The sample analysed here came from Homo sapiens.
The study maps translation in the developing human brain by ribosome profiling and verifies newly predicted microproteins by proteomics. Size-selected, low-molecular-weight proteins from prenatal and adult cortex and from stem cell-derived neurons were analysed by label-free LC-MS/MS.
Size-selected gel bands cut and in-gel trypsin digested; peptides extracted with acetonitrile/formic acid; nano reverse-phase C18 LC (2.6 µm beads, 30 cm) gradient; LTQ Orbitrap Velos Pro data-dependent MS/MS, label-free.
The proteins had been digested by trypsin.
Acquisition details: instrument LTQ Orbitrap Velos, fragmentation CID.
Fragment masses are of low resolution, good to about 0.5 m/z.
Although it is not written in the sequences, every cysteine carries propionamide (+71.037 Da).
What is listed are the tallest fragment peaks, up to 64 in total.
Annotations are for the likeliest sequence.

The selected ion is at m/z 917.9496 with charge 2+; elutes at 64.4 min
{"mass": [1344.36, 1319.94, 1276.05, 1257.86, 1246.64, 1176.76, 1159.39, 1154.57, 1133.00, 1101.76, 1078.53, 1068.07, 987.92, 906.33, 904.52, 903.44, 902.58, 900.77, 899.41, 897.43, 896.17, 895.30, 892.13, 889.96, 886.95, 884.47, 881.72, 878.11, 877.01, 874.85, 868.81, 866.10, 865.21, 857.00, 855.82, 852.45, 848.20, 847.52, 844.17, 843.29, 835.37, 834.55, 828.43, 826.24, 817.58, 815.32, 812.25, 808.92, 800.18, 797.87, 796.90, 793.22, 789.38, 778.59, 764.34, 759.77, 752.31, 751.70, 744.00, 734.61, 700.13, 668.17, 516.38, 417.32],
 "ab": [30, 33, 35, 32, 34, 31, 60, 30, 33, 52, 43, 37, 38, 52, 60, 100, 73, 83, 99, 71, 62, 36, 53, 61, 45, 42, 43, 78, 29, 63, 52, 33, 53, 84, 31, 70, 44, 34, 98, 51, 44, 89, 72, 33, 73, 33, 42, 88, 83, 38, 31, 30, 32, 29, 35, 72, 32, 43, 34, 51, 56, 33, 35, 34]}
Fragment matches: 848.20 is y8 | 516.38 is b4 | 815.32 is b7
Proposed peptide: VLFRPSDTANSSNQDAL
Confidence: almost certain, 99%
Modifications: none; Elemental formula: C77H123N23O29; Calculated monoisotopic mass: 1833.8857 Da; Intensity explained: 3%; Bonds covered: 3 of 16; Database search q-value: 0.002; Protein match: ER membrane protein complex subunit 5 (MMGT1, Q8N4V1); Residues: 99-115; Precursor neutral mass: 1833.885 Da; Specificity: one end was not made by the enzyme; Residues the ladder does not order: V1-R4, P5-D7, T8-A9, N10-L17